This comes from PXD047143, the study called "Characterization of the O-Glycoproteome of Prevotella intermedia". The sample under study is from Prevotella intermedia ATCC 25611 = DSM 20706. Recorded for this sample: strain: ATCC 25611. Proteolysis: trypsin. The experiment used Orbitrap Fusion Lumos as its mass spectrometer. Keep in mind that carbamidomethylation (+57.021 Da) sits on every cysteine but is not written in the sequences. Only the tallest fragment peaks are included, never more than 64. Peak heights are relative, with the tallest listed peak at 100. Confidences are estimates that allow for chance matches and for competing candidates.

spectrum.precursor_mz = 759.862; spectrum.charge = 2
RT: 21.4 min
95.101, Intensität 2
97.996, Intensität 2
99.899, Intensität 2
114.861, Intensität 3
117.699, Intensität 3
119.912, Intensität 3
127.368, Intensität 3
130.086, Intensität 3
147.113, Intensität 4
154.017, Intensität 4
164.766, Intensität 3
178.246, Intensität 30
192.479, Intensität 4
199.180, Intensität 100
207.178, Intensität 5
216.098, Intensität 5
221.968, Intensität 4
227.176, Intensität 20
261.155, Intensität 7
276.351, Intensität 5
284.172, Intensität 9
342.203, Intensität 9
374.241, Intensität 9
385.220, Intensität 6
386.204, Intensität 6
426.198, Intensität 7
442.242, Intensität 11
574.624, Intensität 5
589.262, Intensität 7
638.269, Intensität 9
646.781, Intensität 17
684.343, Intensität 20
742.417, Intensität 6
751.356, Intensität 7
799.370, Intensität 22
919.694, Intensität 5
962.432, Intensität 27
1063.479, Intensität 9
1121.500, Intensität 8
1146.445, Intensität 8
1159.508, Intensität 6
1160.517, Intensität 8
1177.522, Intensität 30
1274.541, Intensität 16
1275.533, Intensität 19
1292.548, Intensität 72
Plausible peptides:
1) LIDGGTYDNQGTHK: very strong
Modifications: none
Formula: C64H99N19O24
Explained intensity: 77%
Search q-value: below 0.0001
Observed mass: 1517.709 Da
Peak labels:
| m/z | ion |
|---|---|
| 147.11 | y1 |
| 284.17 | y2 |
| 385.22 | y3 |
| 442.24 | y4 |
| 684.34 | y6 |
| 799.37 | y7 |
| 962.43 | y8 |
| 1063.48 | y9 |
| 1177.52 | y11 |
| 589.26 | y11^2 |
| 1292.55 | y12 |
| 646.78 | y12^2 |
| 227.18 | b2 |
| 342.20 | b3 |
| 130.09 | y1-17 |
| 1159.51 | y11-18 |
| 1274.54 | y12-18 |
| 1275.53 | y12-17 |
| 638.27 | y12-17^2 |
| 199.18 | a2 |
| 751.36 | p-17^2 |
| 216.10 | internal-GGT |
| 1160.52 | y11-18 iso1 |